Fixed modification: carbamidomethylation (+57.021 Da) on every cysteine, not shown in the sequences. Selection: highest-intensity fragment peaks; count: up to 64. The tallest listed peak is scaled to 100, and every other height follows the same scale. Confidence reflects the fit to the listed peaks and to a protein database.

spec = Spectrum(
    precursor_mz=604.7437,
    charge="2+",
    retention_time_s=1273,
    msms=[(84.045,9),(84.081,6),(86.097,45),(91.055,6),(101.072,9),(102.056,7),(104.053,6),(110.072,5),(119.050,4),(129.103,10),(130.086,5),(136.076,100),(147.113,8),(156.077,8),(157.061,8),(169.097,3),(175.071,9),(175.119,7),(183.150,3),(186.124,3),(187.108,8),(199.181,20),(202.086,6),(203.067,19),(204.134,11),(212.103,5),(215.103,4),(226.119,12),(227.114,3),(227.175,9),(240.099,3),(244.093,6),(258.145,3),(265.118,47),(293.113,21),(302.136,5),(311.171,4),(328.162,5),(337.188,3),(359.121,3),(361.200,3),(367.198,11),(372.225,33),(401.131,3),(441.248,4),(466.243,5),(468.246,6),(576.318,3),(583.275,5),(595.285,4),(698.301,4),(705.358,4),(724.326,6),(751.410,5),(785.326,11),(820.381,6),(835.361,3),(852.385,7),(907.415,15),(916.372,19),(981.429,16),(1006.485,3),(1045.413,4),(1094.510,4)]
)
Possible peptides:
#1 YEMSDDTYGK (very high)
Modifications: none
Bonds covered: 9 of 9
Observed mass: 1207.473 Da
Order not shown by the fragments: none
Ions assigned: E-H2O immonium at 84.045 | K-NH3 immonium at 84.081 | E immonium at 102.056 | M immonium at 104.053 | y1-H2O at 129.103 | y1-NH3 at 130.086 | Y immonium at 136.076 | y1 at 147.113 | y2-H2O at 186.124 | y2-NH3 at 187.108 | y2 at 204.134 | a2 at 265.118 | b2 at 293.113 | y3 at 367.198 | y4 at 468.246 | y5 at 583.275 | y6 at 698.301 | y7 at 785.326 | y8 at 916.372 | y9 at 1045.413
Likely interfering peptide: SDVSDEGFPQK, charge 2, m/z 604.78; its peaks: b2 at 203.067 | b3 at 302.136 | y3 at 372.225 | y5 at 576.318 | y6 at 705.358 | y7 at 820.381 | y8 at 907.415 | y9 at 1006.485

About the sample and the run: The peptides come from proteins digested with trypsin. Frag. method: HCD.